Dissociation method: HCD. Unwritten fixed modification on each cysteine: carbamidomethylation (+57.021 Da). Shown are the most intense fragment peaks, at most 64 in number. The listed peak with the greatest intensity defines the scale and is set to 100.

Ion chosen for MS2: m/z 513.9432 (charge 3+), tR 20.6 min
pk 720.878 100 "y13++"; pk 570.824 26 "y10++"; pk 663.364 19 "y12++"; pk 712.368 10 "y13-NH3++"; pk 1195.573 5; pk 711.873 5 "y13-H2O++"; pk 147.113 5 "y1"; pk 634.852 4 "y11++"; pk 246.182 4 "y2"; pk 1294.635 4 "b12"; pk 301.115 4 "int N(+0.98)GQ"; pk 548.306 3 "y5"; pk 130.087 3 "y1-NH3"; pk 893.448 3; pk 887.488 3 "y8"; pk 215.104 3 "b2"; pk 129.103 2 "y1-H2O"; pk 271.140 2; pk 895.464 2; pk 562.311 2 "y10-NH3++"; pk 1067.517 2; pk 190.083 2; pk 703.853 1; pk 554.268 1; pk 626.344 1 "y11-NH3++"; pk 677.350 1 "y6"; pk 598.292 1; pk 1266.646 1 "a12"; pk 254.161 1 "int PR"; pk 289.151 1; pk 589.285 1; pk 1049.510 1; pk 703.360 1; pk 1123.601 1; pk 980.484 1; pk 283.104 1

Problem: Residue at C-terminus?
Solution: Lysine, i.e. K.

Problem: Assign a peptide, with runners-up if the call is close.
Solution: VN(+0.98)GQPRPLESSQVK
Conf.: confident
Alternative assignments: n/a

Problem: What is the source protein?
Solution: Protein TFG (TFG, Q92734), residues 90 to 103.

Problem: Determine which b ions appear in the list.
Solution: b2 and b12.

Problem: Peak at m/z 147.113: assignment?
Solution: The peak at m/z 147.113 belongs to y1, i.e. the last residue (K), charge 1+.

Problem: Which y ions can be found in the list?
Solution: y1, y2, y5, y6, y8, y10, y11, y12 and y13.